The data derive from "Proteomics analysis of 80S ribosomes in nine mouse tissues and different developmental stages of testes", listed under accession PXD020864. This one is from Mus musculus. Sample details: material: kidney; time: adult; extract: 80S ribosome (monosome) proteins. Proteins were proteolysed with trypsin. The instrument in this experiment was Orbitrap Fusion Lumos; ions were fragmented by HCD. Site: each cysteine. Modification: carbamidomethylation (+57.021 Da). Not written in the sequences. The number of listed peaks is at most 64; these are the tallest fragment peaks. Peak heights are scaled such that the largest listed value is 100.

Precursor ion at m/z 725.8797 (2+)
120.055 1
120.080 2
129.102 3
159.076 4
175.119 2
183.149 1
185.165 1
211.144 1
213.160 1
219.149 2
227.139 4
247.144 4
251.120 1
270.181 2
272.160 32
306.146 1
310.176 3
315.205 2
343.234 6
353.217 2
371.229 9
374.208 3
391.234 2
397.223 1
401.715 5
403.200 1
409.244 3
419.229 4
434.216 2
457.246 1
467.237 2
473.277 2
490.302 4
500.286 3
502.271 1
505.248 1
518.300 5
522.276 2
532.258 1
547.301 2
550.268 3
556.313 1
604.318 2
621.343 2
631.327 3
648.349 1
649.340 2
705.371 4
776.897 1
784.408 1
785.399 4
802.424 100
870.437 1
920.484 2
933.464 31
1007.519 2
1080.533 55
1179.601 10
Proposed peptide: TGLVFMPGTIQMR (prob. 0.99)
PTMs: none
Chemical formula: C64H107N17O17S2
Precursor mass error: -1.6 ppm
Bond coverage: 10 of 12
Residues the ladder does not order: T1-G2, Q11-M12
Peak labels:
- y1, 175.119
- y3, 434.216
- y4, 547.301
- y5, 648.349
- y6, 705.371
- y7, 802.424
- y7++, 401.715
- y8, 933.464
- y8++, 467.237
- y9, 1080.533
- y10, 1179.601
- b2, 159.076
- b3, 272.160
- b4, 371.229
- b5, 518.300
- b6, 649.340
- y7-H2O, 784.408
- y9-NH3++, 532.258
- b4-H2O, 353.217
- b5-H2O, 500.286
- b6-H2O, 631.327
- b8-H2O, 785.399
- a4, 343.234
- a5, 490.302
- a6, 621.343
- int. LV-CO, 185.165
- int. LV, 213.160
- int. VF-CO, 219.149
- int. VF, 247.144
- int. GLV, 270.181
- Imm-F, 120.080